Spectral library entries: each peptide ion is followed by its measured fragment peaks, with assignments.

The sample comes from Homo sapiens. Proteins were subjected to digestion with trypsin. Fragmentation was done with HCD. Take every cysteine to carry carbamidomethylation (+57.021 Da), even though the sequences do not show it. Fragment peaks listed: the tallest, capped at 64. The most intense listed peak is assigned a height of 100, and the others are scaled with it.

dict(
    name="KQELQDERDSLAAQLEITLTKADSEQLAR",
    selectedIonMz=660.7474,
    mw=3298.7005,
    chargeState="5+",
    masses=np.array([129.102, 175.119, 187.144, 215.139, 229.101, 230.150, 240.135, 243.134, 246.156, 359.240, 371.193, 487.303, 509.774, 550.796, 553.805, 559.799, 615.798, 657.849, 666.857, 667.369, 671.843, 690.360, 698.354, 703.382, 707.352, 707.865, 714.401, 723.411, 741.792, 742.385, 742.883, 751.396, 778.927, 787.922, 788.439, 789.393, 800.403, 806.913, 807.402, 818.414, 844.985, 845.478, 849.476, 863.457, 863.958, 883.948, 889.457, 914.485, 919.463, 927.966, 1118.613, 1146.978, 1438.072, 1518.406, 1796.175, 1856.917]),
    heights=np.array([77, 15, 45, 59, 22, 27, 20, 21, 12, 21, 15, 26, 20, 13, 17, 27, 16, 26, 82, 30, 35, 16, 13, 15, 69, 59, 12, 29, 23, 13, 52, 27, 20, 38, 31, 13, 15, 100, 57, 25, 13, 15, 13, 16, 26, 21, 78, 15, 15, 34, 32, 12, 14, 13, 13, 14]),
    annotation=["", "y1", "int(IT-CO)", "int(IT)", "", "int(TK)", "b2-NH3", "int(EL)", "y2", "y3", "int(QEL)", "y4", "", "y10-H2O++", "", "y10++", "", "y12-H2O++", "y12++", "", "b11++", "b18+++", "b12-H2O++", "y6", "b12++", "", "y13-H2O++", "y13++", "", "b6", "b13++", "", "y14-H2O++", "y14++", "", "", "y7-H2O", "b14++", "", "y7", "", "", "", "b15++", "b15++ M+1", "", "y8", "", "b16-NH3++", "b16++", "", "", "", "", "", ""]
)
Confidence in the match: confident, 99%

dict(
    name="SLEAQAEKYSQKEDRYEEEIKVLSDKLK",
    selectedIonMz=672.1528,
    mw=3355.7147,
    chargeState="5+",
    masses=np.array([129.102, 130.086, 147.113, 155.081, 173.092, 173.128, 183.076, 200.103, 201.087, 201.123, 242.186, 260.197, 311.135, 329.145, 330.165, 388.292, 444.244, 465.801, 503.320, 522.345, 557.330, 590.349, 656.399, 699.645, 703.433, 708.126, 708.372, 735.635, 735.882, 749.134, 753.643, 757.645, 757.895, 758.148, 779.749, 781.148, 781.398, 785.402, 785.652, 789.906, 790.156, 790.407, 802.501, 812.732, 834.106, 876.803, 877.134, 893.403, 923.460, 924.125, 930.591, 943.491, 960.478, 961.825, 967.499, 980.843, 992.945, 1004.513, 1048.470, 1048.957, 1049.481, 1050.498, 1057.470, 1114.007]),
    heights=np.array([39, 4, 7, 3, 3, 100, 4, 5, 4, 26, 3, 4, 5, 4, 7, 7, 5, 6, 3, 5, 3, 10, 3, 4, 20, 3, 5, 7, 8, 4, 3, 5, 10, 10, 3, 4, 5, 6, 11, 9, 22, 16, 19, 3, 3, 3, 7, 3, 3, 4, 5, 7, 3, 3, 3, 3, 5, 3, 3, 4, 3, 3, 7, 5]),
    annotation=["y1-H2O", "y1-NH3", "y1", "", "int(EA-CO)", "a2", "int(EA-H2O)", "int(AQ)", "int(EA)", "b2", "y2-H2O", "y2", "int(EAQ-H2O)", "int(EAQ)", "b3", "y3", "int(LSDK)", "y8++", "y4", "y9++", "", "y5", "", "", "y6", "", "", "", "", "", "", "", "", "", "y19+++", "", "", "", "", "", "", "", "y7", "", "y20+++", "y21+++", "y21+++ M+1", "", "", "", "y8", "y23+++", "", "", "", "", "", "", "", "", "", "", "", ""]
)
Confidence in the match: confident, 99%